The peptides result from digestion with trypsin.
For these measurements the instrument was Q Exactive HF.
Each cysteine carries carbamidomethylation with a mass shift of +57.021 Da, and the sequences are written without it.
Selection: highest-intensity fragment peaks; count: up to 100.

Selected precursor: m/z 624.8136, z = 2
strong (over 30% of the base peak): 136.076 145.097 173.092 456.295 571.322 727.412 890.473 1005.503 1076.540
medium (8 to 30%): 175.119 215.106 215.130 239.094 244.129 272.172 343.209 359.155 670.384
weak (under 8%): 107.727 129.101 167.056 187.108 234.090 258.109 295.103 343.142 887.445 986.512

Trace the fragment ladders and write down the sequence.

For precursor m/z 624.8136 and charge 2+: neutral mass 1247.613 Da.

y-ion series, C-terminus onward, starting at 19.018 (water plus a proton):
y1 175.119: +156.101 = R
y2 272.172: +97.053 = P
y3 343.209: +71.037 = A
y4 456.295: +113.086 = L/I
y5 571.322: +115.027 = D
y6 670.384: +99.062 = V
y7 727.412: +57.028 = G
y8 890.473: +163.061 = Y
y9 1005.503: +115.030 = D
y10 1076.540: +71.037 = A
The last y ion falls 172.08 short of MH+, which corresponds to a gap that could be A + T

In the b series, reading runs from the N-terminus and begins at a proton (1.007):
b2 173.092: +172.085 = a gap that could be A + T
b3 244.129: +71.037 = A
b4 359.155: +115.026 = D

Putting the steps together: (172.085 Da)ADYGVDLAPR. This is not a full sequence. L = Leu or Ile.

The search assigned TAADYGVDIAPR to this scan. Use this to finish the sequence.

Gap 172.085 -> TA (172.085)
Peptide mass: 1247.615 Da (calculated).

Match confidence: very strong
Fragment ions: b2 (173.09); a2 (145.10); y7 (727.41); y8 (890.47); y10 (1076.54); y4 (456.30); imm Y (136.08); y9 (1005.50); y5 (571.32); b4 (359.16); y1 (175.12); y6 (670.38); y2 (272.17); y3 (343.21); b3 (244.13); int(AAD) (258.11)